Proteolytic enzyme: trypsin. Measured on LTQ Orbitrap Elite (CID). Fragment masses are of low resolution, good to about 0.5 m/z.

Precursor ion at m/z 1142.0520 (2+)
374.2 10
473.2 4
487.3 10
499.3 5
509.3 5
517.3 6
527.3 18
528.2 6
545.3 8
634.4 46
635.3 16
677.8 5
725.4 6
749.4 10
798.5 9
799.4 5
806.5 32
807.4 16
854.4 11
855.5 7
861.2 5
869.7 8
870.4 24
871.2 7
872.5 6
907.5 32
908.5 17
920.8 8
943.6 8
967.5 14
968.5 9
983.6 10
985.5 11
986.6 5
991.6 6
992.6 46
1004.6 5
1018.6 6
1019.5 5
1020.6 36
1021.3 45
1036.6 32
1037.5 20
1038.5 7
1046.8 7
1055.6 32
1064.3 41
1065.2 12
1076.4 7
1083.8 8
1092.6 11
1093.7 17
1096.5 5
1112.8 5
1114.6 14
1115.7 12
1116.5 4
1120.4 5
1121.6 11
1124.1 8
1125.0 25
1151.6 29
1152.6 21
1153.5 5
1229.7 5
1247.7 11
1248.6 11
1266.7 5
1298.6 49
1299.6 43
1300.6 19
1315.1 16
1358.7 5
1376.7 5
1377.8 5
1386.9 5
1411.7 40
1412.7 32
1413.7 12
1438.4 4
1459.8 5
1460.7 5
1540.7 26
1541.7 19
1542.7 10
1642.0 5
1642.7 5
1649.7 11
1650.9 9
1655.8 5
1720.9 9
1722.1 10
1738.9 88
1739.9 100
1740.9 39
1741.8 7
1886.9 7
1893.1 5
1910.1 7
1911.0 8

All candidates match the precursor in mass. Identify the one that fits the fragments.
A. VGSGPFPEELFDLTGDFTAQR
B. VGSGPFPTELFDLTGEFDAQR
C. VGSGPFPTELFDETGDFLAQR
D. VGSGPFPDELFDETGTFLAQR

C, that is, VGSGPFPTELFDETGDFLAQR.

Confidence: firm
Fragment annotation: y3+ = 374.2 | y4+ = 487.3 | y5+ = 634.4 | y6+ = 749.4 | y7+ = 806.5 | y8+ = 907.5 | y9+ = 1036.6 | y10+ = 1151.6 | y11+ = 1298.6 | y12+ = 1411.7 | y13+ = 1540.7 | y14+ = 1642.0 | y15+ = 1738.9 | y16++ = 943.6 | y18++ = 1020.6 | y19++ = 1064.3 | y20++ = 1092.6 | b6+ = 545.3 | b9+ = 872.5 | b10+ = 985.5 | b12+ = 1247.7 | b13+ = 1376.7 | b16+ = 1649.7 | b18+ = 1910.1 | y9-H2O+ = 1018.6 | y15-H2O+ = 1720.9 | b6-H2O+ = 527.3 | b8-H2O+ = 725.4 | b9-H2O+ = 854.4 | b10-H2O+ = 967.5 | b11-H2O+ = 1114.6 | b12-H2O+ = 1229.7 | b13-H2O+ = 1358.7 | b14-H2O+ = 1459.8 | a6+ = 517.3 | b6-H2O+ M+1 = 528.2 | y5+ M+1 = 635.3 | y7+ M+1 = 807.4 | y8+ M+1 = 908.5 | b10-H2O+ M+1 = 968.5 | b10+ M+1 = 986.6 | y9+ M+1 = 1037.5 | b11-H2O+ M+1 = 1115.7 | y10+ M+1 = 1152.6 | b12+ M+1 = 1248.6 | y11+ M+1 = 1299.6 | b13+ M+1 = 1377.8 | y12+ M+1 = 1412.7 | y13+ M+1 = 1541.7 | b16+ M+1 = 1650.9 | y15-H2O+ M+1 = 1722.1 | y15+ M+1 = 1739.9 | b18+ M+1 = 1911.0